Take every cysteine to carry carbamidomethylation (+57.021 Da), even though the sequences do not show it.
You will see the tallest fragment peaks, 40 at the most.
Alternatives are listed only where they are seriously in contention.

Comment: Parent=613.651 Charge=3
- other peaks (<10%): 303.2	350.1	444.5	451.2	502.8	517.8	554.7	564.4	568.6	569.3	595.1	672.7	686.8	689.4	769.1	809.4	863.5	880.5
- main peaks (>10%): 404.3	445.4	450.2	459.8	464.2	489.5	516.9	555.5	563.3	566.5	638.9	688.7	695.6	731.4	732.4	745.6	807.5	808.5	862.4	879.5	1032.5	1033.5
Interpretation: YWNPK[Acetyl]MK[Acetyl]PFIFGAR
How sure: 0.90
Other contenders: n/a
Mods: acetylation on K5 and acetylation on K7 | Chemical formula: C90H127N21O19S | Calculated monoisotopic mass: 1837.9338 Da | Matched intensity: 76% | Measured neutral mass: 1837.931 Da
Annotation:
807.5: y7
516.9: b7++
404.3: y7++
489.5: y8++
688.7: y11++
808.5: y7 13C
450.2: y4
563.3: y5
745.6: y12++
1032.5: b7
695.6: b10++
731.4: b5
862.4: b6
464.2: b3
1033.5: b7 13C
638.9: b9++
863.5: b6 13C
350.1: b2
769.1: b11++
554.7: y9++
451.2: y4 13C
303.2: y3
564.4: y5 13C

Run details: Enzymatic digestion was performed using trypsin. The instrument was LTQ Orbitrap Elite, and the fragmentation method was CID. Expect fragment mass errors of up to 0.5 m/z.